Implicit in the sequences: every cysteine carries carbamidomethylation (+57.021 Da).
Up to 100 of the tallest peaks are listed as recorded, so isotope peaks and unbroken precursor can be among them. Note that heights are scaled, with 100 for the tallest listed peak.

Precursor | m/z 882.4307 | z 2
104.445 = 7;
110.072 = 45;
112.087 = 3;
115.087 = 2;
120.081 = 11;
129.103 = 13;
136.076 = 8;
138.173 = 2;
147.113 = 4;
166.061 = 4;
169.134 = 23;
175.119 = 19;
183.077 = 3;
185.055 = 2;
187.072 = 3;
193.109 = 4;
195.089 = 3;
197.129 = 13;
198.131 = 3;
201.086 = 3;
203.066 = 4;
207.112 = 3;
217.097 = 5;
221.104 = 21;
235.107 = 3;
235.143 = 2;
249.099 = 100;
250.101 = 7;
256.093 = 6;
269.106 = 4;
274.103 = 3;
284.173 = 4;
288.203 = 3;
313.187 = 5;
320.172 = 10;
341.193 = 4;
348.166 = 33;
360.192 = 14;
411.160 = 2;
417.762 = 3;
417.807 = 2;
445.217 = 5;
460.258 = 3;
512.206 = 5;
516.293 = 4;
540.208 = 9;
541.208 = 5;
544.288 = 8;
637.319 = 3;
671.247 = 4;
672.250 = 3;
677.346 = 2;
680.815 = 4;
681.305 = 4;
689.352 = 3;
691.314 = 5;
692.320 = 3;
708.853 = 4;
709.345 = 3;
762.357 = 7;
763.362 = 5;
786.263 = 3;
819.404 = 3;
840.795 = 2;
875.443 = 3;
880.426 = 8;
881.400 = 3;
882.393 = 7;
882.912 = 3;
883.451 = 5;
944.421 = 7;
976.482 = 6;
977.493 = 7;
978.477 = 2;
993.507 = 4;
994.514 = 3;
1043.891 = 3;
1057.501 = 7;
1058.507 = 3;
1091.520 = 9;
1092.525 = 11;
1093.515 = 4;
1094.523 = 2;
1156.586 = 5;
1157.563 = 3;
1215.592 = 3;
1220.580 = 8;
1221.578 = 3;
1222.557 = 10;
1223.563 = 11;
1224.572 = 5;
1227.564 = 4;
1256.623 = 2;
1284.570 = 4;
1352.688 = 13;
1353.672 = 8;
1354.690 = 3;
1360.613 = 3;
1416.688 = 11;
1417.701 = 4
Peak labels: y1 (147.113), y2 (284.173), y3 (341.193), y8 (944.421), y9 (1057.501), y10 (1220.580), y12 (1416.688), y12²⁺ (708.853), b2 (249.099), b3 (348.166), b4 (445.217), b5 (544.288), y1-H2O (129.103), y8-CH4SO (880.426), y9-CH4SO (993.507), y12-CH4SO (1352.688), b6-H2O (689.352), a2 (221.104), a3 (320.172), a5 (516.293), internal VP-CO (169.134), internal GH (195.089), internal VP (197.129), internal PVY (360.192), imm(H) (110.072), imm(Y) (136.076), internal VP iso1 (198.131), b2 iso1 (250.101), y9-CH4SO iso1 (994.514), y9 iso1 (1058.507), y10 iso1 (1221.578), y12 iso1 (1417.701)
Potential peptides:
* [-17.0265]-QHVPVYINENM[+15.9949]VGHK (confidence 0.99)
Mods: cyclisation to pyroglutamate on the N-terminus and oxidation on M11; Elemental formula: C78H118N22O23S; Cleavages seen: 9 of 14; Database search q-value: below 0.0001; Protein: Small ribosomal subunit protein uS19 (rpsS, Q7WRC1); Precursor neutral mass: 1762.847 Da; Order not fixed by the main ion series: Q1-H2, N8-V12
Apparently also in the isolation window: DSAEHMDTIAACGIDR/2 at m/z 881.38, with y1 (175.119), b2 (203.066), b3 (274.103), b5 (540.208), b6 (671.247), y7 (762.357), y8 (875.443), y9 (976.482), y10 (1091.520), y11 (1222.557)

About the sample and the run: Material from Bordetella bronchiseptica was analysed. The study examines how Bordetella species cope with copper excess. Bacteria grown in Stainer-Scholte medium with or without 2 mM CuSO4 were analysed by shotgun proteomics of soluble and insoluble fractions to find copper-induced proteins. Sample details: material: cells; medium: Stainer-Scholte medium. Digestion of the proteins employed trypsin. Spectrometer: Q Exactive.